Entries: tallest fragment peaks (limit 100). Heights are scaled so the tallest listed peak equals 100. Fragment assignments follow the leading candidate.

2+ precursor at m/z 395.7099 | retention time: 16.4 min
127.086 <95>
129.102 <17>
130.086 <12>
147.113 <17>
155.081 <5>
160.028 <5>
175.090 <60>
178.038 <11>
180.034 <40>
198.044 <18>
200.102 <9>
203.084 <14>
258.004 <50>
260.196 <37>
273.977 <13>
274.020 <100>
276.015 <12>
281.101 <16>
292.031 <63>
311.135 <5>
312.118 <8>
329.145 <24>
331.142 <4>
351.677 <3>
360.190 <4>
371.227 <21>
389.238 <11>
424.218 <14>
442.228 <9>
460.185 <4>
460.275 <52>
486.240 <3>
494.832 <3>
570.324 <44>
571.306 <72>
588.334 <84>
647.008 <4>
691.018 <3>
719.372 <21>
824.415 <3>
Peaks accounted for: 588.334 y5; 571.306 y5-NH3; 175.090 a2; 460.275 y4; 570.324 y5-H2O; 260.196 y2; 329.145 QAE internal; 371.227 y3-H2O; 719.372 y6; 129.102 y1-H2O; 147.113 y1; 203.084 b2; 130.086 y1-NH3; 389.238 y3; 442.228 QAEL internal; 200.102 QA internal; 311.135 QAE-H2O internal; 331.142 b3; 360.190 y6++; 460.185 MQAE internal; 351.677 y6-NH3++
Interpretation: AMQAELK (0.99)
Theoretical neutral mass: 789.4055 Da
Precursor mass error: -0.3 ppm
Intensity explained: 53%
Bond coverage: 6 of 6
Protein: Metal-dependent hydrolase related to alanyl-tRNA synthetase (SS50377_10373, V6LX92)
Protein's organism: Spironucleus salmonicida
Order not shown by the fragments: none

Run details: This one is from Spironucleus salmonicida. The sample: extract: native anti-HA co-immunoprecipitation eluate. Protease used: trypsin. MS used: Orbitrap Fusion Lumos.